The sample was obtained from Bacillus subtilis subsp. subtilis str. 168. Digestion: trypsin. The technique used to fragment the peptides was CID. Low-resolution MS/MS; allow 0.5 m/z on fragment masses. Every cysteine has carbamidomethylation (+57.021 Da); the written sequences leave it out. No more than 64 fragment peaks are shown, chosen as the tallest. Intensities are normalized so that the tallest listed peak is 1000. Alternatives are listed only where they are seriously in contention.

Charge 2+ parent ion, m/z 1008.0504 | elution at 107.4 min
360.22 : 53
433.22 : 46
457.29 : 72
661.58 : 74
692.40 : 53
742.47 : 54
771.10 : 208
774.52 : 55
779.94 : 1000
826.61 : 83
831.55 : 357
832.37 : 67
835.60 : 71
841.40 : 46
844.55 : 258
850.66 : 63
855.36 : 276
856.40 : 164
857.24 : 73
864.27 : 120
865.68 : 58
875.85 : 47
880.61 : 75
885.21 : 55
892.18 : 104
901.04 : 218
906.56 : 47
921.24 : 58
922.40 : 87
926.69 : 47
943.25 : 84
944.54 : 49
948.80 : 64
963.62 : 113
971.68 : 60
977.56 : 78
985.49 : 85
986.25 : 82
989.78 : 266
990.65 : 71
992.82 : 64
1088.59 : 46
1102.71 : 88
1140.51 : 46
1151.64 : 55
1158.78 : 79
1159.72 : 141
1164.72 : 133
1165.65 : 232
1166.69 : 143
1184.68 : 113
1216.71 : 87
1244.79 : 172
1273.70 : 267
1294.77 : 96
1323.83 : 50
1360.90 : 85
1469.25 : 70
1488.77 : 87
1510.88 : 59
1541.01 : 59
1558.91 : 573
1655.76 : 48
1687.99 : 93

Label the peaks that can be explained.
360.22 -> y4, 661.58 -> y7 +AMV, 774.52 -> y8 +L, 831.55 -> y9 +G, 944.54 -> y10 +I, 1102.71 -> y12 +TG, 1216.71 -> y13 +N, 1273.70 -> y14 +G, 1360.90 -> y15 +S, 1558.91 -> y17 +PT, 779.94 -> y17++, 1687.99 -> y18 +E, 844.55 -> y18++, 901.04 -> y19++ +I, 457.29 -> b4, 742.47 -> b7 +PTS, 1184.68 -> b12, 926.69 -> y10-H2O, 1541.01 -> y17-H2O, 771.10 -> y17-H2O++, 835.60 -> y18-H2O++, 892.18 -> y19-H2O++, 832.37 -> y9 isotope

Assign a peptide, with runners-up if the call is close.
TIIEPTSGNTGIGLAMVAAAK [99%]

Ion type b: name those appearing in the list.
b4, b7 and b12.

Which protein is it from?
Cysteine synthase (cysK, P37887), residues 67 to 87.